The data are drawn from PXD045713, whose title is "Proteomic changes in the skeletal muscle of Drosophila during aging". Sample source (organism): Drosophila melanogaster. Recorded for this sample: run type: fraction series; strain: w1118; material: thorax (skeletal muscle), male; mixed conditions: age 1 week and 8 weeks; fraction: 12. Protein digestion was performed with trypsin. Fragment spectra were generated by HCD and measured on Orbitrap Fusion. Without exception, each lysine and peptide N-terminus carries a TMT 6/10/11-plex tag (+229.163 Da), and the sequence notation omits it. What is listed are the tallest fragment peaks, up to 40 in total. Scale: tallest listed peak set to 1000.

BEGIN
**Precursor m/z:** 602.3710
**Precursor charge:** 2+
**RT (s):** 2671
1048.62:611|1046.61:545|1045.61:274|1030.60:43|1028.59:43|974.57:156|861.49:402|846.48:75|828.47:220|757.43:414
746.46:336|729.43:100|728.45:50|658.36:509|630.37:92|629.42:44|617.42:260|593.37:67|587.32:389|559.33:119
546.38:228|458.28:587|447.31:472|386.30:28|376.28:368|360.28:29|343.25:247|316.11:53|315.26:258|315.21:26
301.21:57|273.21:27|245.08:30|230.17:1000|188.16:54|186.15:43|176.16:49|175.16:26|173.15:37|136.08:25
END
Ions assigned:
y1 376.28
y2 447.31
y3 546.38
y4 617.42
y5 746.46
y6 861.49
b1 343.25
b2 458.28
b3 587.32
b4 658.36
b5 757.43
b6 828.47
y5-18 728.45
y5-17 729.43
a1 315.26
a3 559.33
a4 630.37
parent-18^2 593.37
int(DE) 245.08
int(DEA) 316.11
tag ion 230.17
Proposed sequence: IDEAVAK (very high, 99%)
PTMs: only the fixed ones; Formula: C48[13C]8H96N10[15N]2O16; Calculated monoisotopic mass: 1202.7276 Da; Error: -0.2 ppm; Share of listed intensity explained: 74%; Bond coverage: 6 of 6; Measured neutral mass: 1202.727 Da; Order not shown by the fragments: none